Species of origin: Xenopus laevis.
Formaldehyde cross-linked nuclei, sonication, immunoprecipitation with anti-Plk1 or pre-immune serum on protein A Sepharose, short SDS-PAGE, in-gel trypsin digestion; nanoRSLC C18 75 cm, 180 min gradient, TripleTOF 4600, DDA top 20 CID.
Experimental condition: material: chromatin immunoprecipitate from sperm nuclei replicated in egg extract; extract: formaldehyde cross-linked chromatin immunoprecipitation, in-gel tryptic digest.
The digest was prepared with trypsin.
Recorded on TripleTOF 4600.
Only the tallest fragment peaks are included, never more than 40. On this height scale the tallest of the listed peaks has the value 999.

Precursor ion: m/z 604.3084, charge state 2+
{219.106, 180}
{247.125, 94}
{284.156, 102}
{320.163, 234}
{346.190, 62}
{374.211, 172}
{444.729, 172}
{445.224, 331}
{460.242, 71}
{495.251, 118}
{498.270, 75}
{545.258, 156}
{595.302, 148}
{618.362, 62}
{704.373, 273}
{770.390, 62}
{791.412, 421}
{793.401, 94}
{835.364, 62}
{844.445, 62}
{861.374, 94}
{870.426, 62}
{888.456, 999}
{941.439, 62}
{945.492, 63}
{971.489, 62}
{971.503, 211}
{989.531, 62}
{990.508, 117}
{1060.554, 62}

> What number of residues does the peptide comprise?
Length: 12 residues.

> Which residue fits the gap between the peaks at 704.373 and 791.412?
The gap amounts to 87.039; the matching residue is serine (S) at residue mass 87.032.

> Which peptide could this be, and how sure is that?
FATPSSATAAQR, probability 0.99

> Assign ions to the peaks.
888.46 y9 | 791.41 y8 | 704.37 y7 | 320.16 b3 | 374.21 y3 | 444.73 y9++ | 595.30 precursor-H2O++ | 495.25 y10++ | 870.43 y9-H2O | 971.49 y10-H2O | 1060.55 y11

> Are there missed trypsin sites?
Count: 0.

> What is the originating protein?
Aurora kinase B-B (aurkb-b, Q6GPL3), residues 22 to 33.

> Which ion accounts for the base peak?
m/z 888.456 is due to y9, that is, the last 9 residues (PSSATAAQR), charge 1+.

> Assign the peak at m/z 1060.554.
Peak m/z 1060.554 -> y11: the last 11 residues (ATPSSATAAQR), charge 1+.